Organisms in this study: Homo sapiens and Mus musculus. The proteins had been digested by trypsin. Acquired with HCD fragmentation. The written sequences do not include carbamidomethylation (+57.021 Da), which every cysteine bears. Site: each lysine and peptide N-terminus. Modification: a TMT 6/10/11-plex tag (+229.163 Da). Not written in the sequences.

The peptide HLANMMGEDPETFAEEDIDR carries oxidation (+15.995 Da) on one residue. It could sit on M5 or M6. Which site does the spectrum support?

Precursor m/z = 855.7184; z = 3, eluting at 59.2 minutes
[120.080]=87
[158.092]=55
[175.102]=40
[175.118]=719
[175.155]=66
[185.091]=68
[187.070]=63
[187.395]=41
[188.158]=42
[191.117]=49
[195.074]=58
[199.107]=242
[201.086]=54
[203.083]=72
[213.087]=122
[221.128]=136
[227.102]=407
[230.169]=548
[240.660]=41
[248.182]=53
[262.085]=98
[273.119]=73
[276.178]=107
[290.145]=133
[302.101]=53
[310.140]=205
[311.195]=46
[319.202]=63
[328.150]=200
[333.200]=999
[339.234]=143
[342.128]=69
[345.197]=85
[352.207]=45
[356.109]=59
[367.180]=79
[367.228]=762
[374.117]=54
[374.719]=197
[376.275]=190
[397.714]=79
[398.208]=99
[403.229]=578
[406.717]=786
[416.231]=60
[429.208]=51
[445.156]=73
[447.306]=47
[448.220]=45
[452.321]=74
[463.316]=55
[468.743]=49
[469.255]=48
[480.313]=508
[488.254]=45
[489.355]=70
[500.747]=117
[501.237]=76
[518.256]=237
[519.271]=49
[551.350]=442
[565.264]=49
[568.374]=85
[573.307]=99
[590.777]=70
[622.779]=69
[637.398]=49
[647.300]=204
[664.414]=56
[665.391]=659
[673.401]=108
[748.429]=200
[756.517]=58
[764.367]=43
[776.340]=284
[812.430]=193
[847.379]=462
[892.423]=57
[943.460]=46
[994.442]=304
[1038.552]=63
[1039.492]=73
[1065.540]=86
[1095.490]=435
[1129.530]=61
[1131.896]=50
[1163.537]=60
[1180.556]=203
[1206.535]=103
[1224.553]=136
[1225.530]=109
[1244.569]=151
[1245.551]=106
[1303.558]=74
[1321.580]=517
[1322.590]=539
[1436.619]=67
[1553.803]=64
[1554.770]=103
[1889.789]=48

HLANM[+15.9949]MGEDPETFAEEDIDR, modified at M5. On the basis of b5²⁺ at 406.717 and b5 at 812.430, the site that fits is M5, not M6.

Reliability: 0.99
Explained peaks: 175.12 is y1, 290.15 is y2, 403.23 is y3, 518.26 is y4, 647.30 is y5, 776.34 is y6, 847.38 is y7, 994.44 is y8, 1095.49 is y9, 1321.58 is y11, 1436.62 is y12, 367.23 is b1, 480.31 is b2, 240.66 is b2²⁺, 551.35 is b3, 276.18 is b3²⁺, 665.39 is b4, 333.20 is b4²⁺, 812.43 is b5, 406.72 is b5²⁺, 943.46 is b6, 500.75 is b7²⁺, 1129.53 is b8, 565.26 is b8²⁺, 1244.57 is b9, 622.78 is b9²⁺, 158.09 is y1-NH3, 273.12 is y2-NH3, 1206.54 is y10-H2O, 748.43 is b5-CH4SO, 397.71 is b5-H2O²⁺, 398.21 is b5-NH3²⁺, 1180.56 is b9-CH4SO, 339.23 is a1, 452.32 is a2, 637.40 is a4, 185.09 is int. DP-CO, 187.07 is int. GE, 199.11 is int. PE-CO, 201.09 is int. AE, 213.09 is int. DP, 227.10 is int. PE, 262.09 is int. NM[+15.9949], 310.14 is int. PET-H2O, 328.15 is int. PET, 342.13 is int. EDP, 356.11 is int. EED-H2O, 374.12 is int. EED, 445.16 is int. AEED, 120.08 is imm. F, 230.17 is cleaved tag, 1322.59 is y11+i